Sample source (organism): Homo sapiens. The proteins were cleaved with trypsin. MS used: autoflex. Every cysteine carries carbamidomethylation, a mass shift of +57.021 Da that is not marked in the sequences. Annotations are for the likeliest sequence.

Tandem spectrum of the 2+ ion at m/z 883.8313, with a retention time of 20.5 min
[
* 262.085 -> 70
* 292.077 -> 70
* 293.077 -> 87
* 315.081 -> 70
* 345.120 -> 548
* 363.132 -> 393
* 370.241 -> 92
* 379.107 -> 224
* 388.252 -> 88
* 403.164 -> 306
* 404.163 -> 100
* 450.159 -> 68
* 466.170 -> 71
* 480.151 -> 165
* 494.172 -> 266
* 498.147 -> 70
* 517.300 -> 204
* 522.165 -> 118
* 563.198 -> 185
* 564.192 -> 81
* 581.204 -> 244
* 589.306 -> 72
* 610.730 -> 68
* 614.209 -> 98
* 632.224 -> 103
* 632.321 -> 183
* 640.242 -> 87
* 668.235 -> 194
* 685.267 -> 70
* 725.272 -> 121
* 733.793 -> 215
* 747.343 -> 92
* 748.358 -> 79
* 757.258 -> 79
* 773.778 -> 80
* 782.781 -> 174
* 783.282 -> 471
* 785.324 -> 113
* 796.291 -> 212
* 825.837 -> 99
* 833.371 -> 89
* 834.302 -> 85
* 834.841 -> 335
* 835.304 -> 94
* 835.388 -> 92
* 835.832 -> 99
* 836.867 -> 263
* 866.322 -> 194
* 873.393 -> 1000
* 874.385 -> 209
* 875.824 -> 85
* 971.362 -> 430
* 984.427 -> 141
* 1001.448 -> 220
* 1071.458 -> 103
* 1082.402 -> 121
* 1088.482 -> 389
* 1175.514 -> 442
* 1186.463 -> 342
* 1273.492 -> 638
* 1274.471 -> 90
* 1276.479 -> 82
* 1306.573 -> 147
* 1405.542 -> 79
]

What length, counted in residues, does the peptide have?
Length: 15 residues.

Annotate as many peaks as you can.
388.252	y3
517.300	y4
632.321	y5
747.343	y6
971.362	y8
1186.463	y10
1273.492	y11
782.781	y13²⁺
363.132	b3
494.172	b4
581.204	b5
668.235	b6
796.291	b7
370.241	y3-H2O
873.393	y8-H3PO4
1001.448	y9-H3PO4
1082.402	y9-NH3
1088.482	y10-H3PO4
1175.514	y11-H3PO4
733.793	y13-H3PO4²⁺
773.778	y13-H2O²⁺
345.120	b3-H2O
563.198	b5-H2O
835.304	b8-H2O
640.242	a6
834.841	prec-H3PO4²⁺
262.085	int(TC)
292.077	int(CM)
379.107	int(CMS)

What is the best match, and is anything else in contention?
TTCMSSQGS[+79.9663]DDEQIK (confident, 99%)

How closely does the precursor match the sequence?
theoretical_mz=883.8341; error=-3.1 ppm.

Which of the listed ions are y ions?
y3, y4, y5, y6, y8, y10, y11 and y13.

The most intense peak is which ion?
m/z 873.393 corresponds to y8-H3PO4, i.e. the last 8 residues (GSDDEQIK), charge 1+ after loss of phosphoric acid.

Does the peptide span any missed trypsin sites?
Missed cleavages: none.